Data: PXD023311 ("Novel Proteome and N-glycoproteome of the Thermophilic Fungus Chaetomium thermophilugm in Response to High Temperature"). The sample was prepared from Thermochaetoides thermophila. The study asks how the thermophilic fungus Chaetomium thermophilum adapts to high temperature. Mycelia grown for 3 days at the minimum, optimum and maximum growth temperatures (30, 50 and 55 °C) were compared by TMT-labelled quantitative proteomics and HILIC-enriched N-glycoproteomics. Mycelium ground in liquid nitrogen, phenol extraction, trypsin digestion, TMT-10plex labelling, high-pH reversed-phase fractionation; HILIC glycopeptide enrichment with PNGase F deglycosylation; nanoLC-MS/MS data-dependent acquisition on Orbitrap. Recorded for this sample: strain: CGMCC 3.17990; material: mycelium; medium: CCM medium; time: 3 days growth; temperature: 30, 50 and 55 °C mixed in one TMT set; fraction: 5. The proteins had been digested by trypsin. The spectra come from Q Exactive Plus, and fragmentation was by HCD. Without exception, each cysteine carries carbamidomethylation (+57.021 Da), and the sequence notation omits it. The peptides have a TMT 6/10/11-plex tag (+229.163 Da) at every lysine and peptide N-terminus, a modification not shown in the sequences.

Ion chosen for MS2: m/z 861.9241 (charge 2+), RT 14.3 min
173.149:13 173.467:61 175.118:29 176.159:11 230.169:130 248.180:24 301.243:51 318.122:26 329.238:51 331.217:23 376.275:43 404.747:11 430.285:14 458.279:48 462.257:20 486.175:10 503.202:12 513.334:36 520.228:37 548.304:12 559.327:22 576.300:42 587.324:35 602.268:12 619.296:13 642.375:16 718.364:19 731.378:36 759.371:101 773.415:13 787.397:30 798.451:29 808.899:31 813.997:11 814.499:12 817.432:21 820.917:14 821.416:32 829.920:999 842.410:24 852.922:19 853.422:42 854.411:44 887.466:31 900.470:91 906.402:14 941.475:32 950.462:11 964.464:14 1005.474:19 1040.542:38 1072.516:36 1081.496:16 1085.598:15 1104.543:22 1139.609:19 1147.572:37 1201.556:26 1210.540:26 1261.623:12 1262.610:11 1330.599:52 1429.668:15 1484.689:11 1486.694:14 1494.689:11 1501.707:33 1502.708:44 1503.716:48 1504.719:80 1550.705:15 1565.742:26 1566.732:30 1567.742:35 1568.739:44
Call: VEEGDM[+15.9949]VVVGQCR (firm)
Modifications: oxidation on M6
Elemental formula: C67[13C]4H120N19[15N]O25S2
Calculated mass: 1721.8279 Da
Precursor error: +3.3 ppm
Intensity explained: 64%
Bonds covered: 9 of 12
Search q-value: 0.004
Observed mass: 1721.834 Da
Assigned peaks:
175.118: y1
230.169: cleaved tag
301.243: a1
318.122: y2-NH3
329.238: b1
430.285: a2
458.279: b2
503.202: y4-NH3
520.228: y4
559.327: a3
587.324: b3
602.268: y5-NH3
619.296: y5
718.364: y6
731.378: a5
759.371: b5
817.432: y7
829.920: precursor-CH4SO²⁺
842.410: b6-CH4SO
900.470: y8-CH4SO
906.402: b6
941.475: b7-CH4SO
964.464: y8
1005.474: b7
1040.542: b8-CH4SO
1072.516: y10-CH4SO
1104.543: b8
1139.609: b9-CH4SO
1201.556: y11-CH4SO
1330.599: y12-CH4SO